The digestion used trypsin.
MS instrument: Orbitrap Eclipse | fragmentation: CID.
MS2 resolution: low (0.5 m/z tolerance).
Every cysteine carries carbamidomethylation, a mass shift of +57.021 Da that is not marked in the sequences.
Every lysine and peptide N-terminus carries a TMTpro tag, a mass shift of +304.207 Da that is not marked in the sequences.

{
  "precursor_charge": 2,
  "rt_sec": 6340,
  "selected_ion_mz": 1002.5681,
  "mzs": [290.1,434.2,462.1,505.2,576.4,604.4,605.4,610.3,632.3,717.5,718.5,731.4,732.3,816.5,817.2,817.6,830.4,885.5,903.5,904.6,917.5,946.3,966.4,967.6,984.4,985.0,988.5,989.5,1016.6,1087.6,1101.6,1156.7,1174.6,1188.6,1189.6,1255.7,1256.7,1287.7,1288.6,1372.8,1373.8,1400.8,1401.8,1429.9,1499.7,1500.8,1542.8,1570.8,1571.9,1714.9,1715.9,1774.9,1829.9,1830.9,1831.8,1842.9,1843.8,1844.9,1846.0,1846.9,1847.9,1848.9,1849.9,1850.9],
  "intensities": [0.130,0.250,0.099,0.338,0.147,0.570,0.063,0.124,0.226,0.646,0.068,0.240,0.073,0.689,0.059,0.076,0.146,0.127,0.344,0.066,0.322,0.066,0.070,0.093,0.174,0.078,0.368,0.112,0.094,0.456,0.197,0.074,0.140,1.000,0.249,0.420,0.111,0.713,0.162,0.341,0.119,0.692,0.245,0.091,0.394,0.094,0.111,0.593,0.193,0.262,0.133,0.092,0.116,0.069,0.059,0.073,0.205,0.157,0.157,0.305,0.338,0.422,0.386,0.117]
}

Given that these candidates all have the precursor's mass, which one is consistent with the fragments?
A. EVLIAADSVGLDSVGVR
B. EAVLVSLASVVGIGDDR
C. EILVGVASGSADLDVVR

B, that is, EAVLVSLASVVGIGDDR. Matched b and y ion counts: 9 for A, 27 for B and 6 for C.

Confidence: secure, 99%
Annotation: 290.1 (y2), 434.2 (b1), 462.1 (y4), 505.2 (b2), 576.4 (a3), 604.4 (b3), 605.4 (b3 M+1), 632.3 (y6), 717.5 (b4), 718.5 (b4 M+1), 731.4 (y7), 732.3 (y7 M+1), 816.5 (b5), 830.4 (y8), 885.5 (b6-H2O), 903.5 (b6), 904.6 (b6 M+1), 917.5 (y9), 988.5 (y10), 989.5 (y10 M+1), 1016.6 (b7), 1087.6 (b8), 1101.6 (y11), 1156.7 (b9-H2O), 1174.6 (b9), 1188.6 (y12), 1189.6 (y12 M+1), 1255.7 (b10-H2O), 1256.7 (b10-H2O M+1), 1287.7 (y13), 1288.6 (y13 M+1), 1372.8 (b11), 1373.8 (b11 M+1), 1400.8 (y14), 1401.8 (y14 M+1), 1429.9 (b12), 1499.7 (y15), 1500.8 (y15 M+1), 1542.8 (b13), 1570.8 (y16), 1571.9 (y16 M+1), 1714.9 (b15), 1715.9 (b15 M+1), 1829.9 (b16), 1830.9 (b16 M+1)